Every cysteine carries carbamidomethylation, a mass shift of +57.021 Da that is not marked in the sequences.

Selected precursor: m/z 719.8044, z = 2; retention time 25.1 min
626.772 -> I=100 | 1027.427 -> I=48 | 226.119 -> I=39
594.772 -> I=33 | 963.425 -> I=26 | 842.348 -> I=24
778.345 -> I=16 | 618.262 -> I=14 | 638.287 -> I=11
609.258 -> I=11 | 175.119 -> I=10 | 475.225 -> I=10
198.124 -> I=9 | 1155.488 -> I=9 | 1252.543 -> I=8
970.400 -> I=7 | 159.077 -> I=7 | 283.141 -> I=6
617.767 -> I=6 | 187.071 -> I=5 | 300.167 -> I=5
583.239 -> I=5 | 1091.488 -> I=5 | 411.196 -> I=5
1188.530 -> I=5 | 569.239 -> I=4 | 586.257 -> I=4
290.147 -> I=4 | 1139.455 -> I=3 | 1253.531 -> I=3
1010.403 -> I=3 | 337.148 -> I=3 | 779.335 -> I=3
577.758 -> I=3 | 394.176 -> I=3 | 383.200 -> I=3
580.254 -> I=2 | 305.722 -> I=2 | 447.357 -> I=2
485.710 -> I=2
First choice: GEPQGQGM[Oxidation]YGQDR
Estimated probability: 99%
Mods: oxidation on M8 | Formula: C57H87N19O23S | Explained intensity: 89% | Precursor neutral mass: 1437.594 Da | Stretches of unproven order: G1-E2, G7-M8, G10-Q11
Ions assigned:
a(2)+	159.077
y(1)+	175.119
b(2)+	187.071
int. PQ-CO	198.124
int. PQ	226.119
int. PQG	283.141
y(2)+	290.147
b(4)-H2O+	394.176
int. PQGQ	411.196
y(4)+	475.225
y(8)++	485.710
y(10)-H2O++	569.239
y(11)-CH4SO++	594.772
y(11)-H2O++	617.767
y(11)-NH3++	618.262
y(11)++	626.772
y(5)+	638.287
y(7)-CH4SO+	778.345
y(7)+	842.348
y(9)-CH4SO+	963.425
y(8)+	970.400
y(9)-NH3+	1010.403
y(9)+	1027.427
y(10)-CH4SO+	1091.488
y(10)+	1155.488
y(11)+	1252.543

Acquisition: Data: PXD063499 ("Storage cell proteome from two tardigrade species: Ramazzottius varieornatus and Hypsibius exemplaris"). Organisms in this study: Ramazzottius varieornatus and Hypsibius exemplaris. Sample details: material: storage cells; treatment: starved 48 h. The proteins underwent trypsin digestion. Recorded with HCD fragmentation (instrument: Orbitrap Exploris 480).